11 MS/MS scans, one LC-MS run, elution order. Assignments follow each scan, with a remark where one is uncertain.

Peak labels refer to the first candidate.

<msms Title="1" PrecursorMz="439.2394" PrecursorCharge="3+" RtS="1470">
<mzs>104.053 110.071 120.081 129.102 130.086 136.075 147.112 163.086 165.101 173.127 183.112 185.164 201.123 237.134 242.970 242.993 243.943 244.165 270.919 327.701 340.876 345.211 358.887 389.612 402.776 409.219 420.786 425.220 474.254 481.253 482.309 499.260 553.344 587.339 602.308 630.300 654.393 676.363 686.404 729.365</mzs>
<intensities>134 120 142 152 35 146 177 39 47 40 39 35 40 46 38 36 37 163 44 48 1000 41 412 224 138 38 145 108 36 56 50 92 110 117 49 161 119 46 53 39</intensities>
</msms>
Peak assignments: y1 at 147.112; y2 at 244.165; b6 at 630.300; y1-H2O at 129.102; immonium M at 104.053; y5 at 587.339; b5 at 499.260; b5-H2O at 481.253; y6 at 686.404; a6 at 602.308; y3 at 345.211; b7 at 729.365; y4 at 474.254; y1-NH3 at 130.086
ID: SRPASMVIETPK
Match confidence: 0.99
Precursor error: -0.2 ppm | Bonds covered: 7 of 11 | Precursor neutral mass: 1314.696 Da

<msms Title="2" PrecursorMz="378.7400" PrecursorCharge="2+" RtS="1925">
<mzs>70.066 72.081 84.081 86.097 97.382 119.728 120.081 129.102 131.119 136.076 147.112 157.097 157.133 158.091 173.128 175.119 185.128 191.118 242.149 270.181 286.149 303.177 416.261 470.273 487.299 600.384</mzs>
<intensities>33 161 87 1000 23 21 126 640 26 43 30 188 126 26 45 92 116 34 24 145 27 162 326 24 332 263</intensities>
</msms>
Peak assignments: immonium L/I at 86.097; a2 at 129.102; y5 at 487.299; y4 at 416.261; y6 at 600.384; b2 at 157.097; y3 at 303.177; immonium V at 72.081; b3 at 270.181; LA-CO internal at 157.133; LA internal at 185.128; y1 at 175.119; y3-NH3 at 286.149; y1-NH3 at 158.091; y5-NH3 at 470.273; ALG internal at 242.149
ID: GVLALGAR
Match confidence: 0.99
Precursor error: +0.1 ppm | Bonds covered: 5 of 7 | Precursor neutral mass: 755.465 Da

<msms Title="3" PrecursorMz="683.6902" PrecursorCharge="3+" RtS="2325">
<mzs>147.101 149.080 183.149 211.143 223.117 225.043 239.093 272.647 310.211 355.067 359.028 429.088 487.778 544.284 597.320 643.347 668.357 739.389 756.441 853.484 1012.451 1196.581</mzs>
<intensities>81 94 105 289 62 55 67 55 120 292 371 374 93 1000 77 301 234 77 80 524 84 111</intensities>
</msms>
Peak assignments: y5 at 544.284; y8 at 853.484; y6 at 643.347; PL internal at 211.143; PKEEIA internal at 668.357; PLV internal at 310.211; b11 at 1196.581; PL-CO internal at 183.149; b9 at 1012.451; y7 at 756.441; y5++ at 272.647
ID: AEEQAPKEEIAPLVPSANR
Match confidence: 0.90
Precursor error: -2.5 ppm | Bonds covered: 5 of 18 | Precursor neutral mass: 2048.049 Da

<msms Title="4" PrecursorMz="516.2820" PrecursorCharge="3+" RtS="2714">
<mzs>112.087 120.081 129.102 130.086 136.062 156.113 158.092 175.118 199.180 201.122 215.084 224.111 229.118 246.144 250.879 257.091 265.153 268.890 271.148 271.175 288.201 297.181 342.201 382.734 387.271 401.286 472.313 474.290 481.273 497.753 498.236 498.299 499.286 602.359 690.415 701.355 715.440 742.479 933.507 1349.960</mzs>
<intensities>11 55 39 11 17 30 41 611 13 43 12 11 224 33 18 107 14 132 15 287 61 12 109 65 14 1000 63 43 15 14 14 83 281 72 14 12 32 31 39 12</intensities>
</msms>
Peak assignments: y1 at 175.118; y2-NH3 at 271.175; y4-NH3 at 498.299; y5 at 602.359; y2 at 288.201; y1-NH3 at 158.092; y8 at 933.507; y6 at 715.440; y3 at 387.271; b6 at 701.355; immonium R-NH3 at 112.087
ID: IKNEESMLSQVLR
Match confidence: 0.99
Precursor error: +3.7 ppm | Bonds covered: 7 of 12 | Precursor neutral mass: 1545.824 Da

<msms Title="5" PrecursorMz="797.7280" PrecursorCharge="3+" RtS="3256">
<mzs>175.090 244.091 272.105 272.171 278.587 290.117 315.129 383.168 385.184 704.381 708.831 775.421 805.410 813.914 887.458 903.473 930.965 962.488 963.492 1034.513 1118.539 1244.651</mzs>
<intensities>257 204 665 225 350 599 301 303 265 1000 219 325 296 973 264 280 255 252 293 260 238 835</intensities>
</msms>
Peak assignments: y6 at 704.381; y15++ at 813.914; y11 at 1244.651; b3-H2O at 272.105; b3 at 290.117; y7 at 775.421; PNGN internal at 383.168; y15-NH3++ at 805.410; y8 at 903.473; b4-H2O at 385.184; y16++ at 887.458; y9 at 1034.513; a2 at 175.090; y17++ at 930.965; y2 at 272.171
ID: AMSLQSFPNGNPLMQAPTPHPR
Match confidence: 0.90
Precursor error: -0.1 ppm | Bonds covered: 10 of 21 | Precursor neutral mass: 2390.162 Da

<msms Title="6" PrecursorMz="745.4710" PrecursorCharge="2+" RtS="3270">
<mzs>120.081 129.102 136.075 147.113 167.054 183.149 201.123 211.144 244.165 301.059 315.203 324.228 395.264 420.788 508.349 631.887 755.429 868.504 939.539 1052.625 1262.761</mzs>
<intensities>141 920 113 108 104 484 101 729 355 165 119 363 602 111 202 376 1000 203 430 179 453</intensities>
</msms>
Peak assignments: y7 at 755.429; y1-H2O at 129.102; b2-NH3 at 211.144; PLIA internal at 395.264; y12 at 1262.761; y9 at 939.539; y12++ at 631.887; PLI internal at 324.228; y2 at 244.165; y8 at 868.504; PLIAI internal at 508.349; y10 at 1052.625; y3 at 315.203; y1 at 147.113
ID: KVPLIAIPTELAPK
Match confidence: 0.99
Precursor error: -0.3 ppm | Bonds covered: 8 of 13 | Precursor neutral mass: 1488.927 Da

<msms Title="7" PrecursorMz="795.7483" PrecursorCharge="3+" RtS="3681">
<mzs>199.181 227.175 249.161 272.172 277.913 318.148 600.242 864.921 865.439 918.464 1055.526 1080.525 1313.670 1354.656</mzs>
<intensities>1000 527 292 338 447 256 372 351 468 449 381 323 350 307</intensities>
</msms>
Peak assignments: a2 at 199.181; b2 at 227.175; y8 at 918.464; y9 at 1055.526; y16++ at 864.921; y12 at 1354.656; IM(ox)G internal at 318.148
ID: IIM(ox)GLLGMSVGELHGSLTQEQR
Match confidence: 0.55
Close rivals: none of these (0.45)
Precursor neutral mass: 2384.223 Da

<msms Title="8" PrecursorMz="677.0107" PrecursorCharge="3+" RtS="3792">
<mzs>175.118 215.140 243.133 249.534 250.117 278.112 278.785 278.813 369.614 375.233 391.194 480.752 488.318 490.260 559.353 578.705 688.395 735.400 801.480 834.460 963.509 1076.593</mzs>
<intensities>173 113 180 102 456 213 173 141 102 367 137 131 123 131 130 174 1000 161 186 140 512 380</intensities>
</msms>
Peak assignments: y6 at 688.395; y3 at 375.233; y7 at 801.480; y1 at 175.118; y5 at 559.353; y4 at 488.318
ID: NGDDINKLNDEIEALSLR
Match confidence: 0.90
Precursor error: -1.0 ppm | Bonds covered: 6 of 17 | Precursor neutral mass: 2028.010 Da

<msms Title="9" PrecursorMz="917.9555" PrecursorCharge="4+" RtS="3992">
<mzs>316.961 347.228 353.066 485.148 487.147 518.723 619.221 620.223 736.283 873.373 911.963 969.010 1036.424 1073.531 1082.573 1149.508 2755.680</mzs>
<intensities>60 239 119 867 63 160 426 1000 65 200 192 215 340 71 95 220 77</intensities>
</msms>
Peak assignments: b9 at 1036.424; y3 at 347.228; b10 at 1149.508; b8 at 873.373; y16++ at 911.963; b9++ at 518.723
ID: TYHSSEPAYIEEVNLIGDESNKFQELQTVSIK
Match confidence: 0.60
Close rivals: none of these (0.40)
Precursor neutral mass: 3667.793 Da

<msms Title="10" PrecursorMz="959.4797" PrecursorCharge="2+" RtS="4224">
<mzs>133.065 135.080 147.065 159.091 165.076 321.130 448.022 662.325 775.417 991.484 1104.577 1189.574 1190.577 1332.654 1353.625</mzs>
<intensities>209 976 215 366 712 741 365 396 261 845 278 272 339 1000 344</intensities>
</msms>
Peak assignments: y11 at 1332.654; y8 at 991.484; y5 at 662.325; immonium W at 159.091; y9 at 1104.577; y6 at 775.417
ID: WTQGINNLSEIWDVSR
Match confidence: 0.90
Precursor error: +3.5 ppm | Bonds covered: 5 of 15 | Precursor neutral mass: 1916.945 Da

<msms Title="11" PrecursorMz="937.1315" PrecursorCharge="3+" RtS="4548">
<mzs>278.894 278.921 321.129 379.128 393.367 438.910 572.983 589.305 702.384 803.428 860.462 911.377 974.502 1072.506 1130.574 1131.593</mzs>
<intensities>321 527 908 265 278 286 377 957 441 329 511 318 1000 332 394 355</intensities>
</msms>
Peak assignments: y10 at 974.502; y6 at 589.305; y9 at 860.462; y7 at 702.384; y12 at 1130.574; y8 at 803.428; b8-NH3 at 911.377
ID: SYYGENTLYLLSFQGVNGTLGGNSVR
Match confidence: 0.60
Close rivals: none of these (0.40)
Precursor neutral mass: 2808.373 Da

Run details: The biological material was derived from Saccharomyces cerevisiae. The study tests whether N-terminal acetyltransferases NatA, NatB and NatC bind translating ribosomes that make specific sets of proteins, especially mitochondrial precursors for NatC. Protein A-tagged catalytic subunits (Ard1p, Nat3p, Mak3p) were immunoprecipitated by selective translating ribosome affinity purification, with an untagged strain as control. Co-purified proteins were identified by label-free LC-MS/MS in two independent experiments. Sample details: strain: BY4741; material: cells; genotype: NAT3-protein A tagged; treatment: bait Nat3p (NatB); extract: IgG affinity purification of translating ribosomes (sel-TRAP). Protease for the digest: trypsin. Instrument: Q Exactive; fragmentation: HCD.